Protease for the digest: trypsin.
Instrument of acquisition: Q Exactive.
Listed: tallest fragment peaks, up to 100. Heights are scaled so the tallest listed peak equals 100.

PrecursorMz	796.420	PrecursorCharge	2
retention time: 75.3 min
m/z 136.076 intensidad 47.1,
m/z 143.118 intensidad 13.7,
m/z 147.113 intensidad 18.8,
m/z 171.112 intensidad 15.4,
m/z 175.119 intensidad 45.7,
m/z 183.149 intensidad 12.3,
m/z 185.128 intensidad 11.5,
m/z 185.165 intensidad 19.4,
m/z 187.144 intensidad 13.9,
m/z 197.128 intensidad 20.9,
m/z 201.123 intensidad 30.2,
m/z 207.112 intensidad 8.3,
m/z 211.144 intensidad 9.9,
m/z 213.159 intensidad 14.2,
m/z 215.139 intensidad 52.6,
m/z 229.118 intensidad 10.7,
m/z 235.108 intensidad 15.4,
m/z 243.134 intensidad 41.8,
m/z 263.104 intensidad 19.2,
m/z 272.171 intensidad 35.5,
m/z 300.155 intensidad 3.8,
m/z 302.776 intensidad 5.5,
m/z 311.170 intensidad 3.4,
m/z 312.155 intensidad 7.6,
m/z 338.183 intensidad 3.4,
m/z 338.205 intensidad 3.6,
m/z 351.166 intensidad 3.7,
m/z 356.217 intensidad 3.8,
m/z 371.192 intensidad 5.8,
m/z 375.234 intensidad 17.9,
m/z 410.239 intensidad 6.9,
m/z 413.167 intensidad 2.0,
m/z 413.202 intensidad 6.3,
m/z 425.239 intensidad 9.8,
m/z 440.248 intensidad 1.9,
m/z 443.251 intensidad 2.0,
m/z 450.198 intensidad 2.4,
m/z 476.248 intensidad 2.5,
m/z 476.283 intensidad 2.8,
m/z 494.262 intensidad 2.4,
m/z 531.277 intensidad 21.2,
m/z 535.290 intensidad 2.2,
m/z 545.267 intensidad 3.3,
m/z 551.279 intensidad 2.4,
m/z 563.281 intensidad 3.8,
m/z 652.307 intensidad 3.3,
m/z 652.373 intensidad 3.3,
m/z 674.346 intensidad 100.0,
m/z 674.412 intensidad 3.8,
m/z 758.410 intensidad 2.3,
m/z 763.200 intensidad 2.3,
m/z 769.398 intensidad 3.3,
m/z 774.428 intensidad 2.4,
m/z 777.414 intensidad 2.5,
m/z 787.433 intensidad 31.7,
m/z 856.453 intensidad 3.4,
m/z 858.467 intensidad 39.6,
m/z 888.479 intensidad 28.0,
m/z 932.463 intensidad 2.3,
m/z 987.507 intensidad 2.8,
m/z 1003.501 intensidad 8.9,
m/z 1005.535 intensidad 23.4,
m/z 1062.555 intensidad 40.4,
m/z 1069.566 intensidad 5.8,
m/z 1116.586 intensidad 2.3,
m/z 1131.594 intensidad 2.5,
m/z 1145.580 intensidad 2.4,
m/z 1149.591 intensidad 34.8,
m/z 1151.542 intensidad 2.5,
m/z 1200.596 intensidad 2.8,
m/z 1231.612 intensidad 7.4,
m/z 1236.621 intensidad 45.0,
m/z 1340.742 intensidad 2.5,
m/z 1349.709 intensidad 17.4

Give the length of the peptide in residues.
Residues: 15.

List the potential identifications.
1) EILSSGFALPSDLSR | firm, 98%

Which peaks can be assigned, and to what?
[(175.119, "y1"), (183.149, "internal LP-CO"), (185.128, "internal AL"), (201.123, "internal LS"), (211.144, "internal LP"), (215.139, "a2"), (229.118, "internal DL"), (243.134, "b2"), (338.205, "b3-H2O"), (356.217, "b3"), (375.234, "y3"), (413.202, "internal LPSD"), (425.239, "b4-H2O"), (443.251, "b4"), (494.262, "y9-H2O(2+)"), (674.346, "y6"), (787.433, "y7"), (858.467, "y8"), (1005.535, "y9"), (1062.555, "y10"), (1149.591, "y11"), (1236.621, "y12"), (1349.709, "y13")]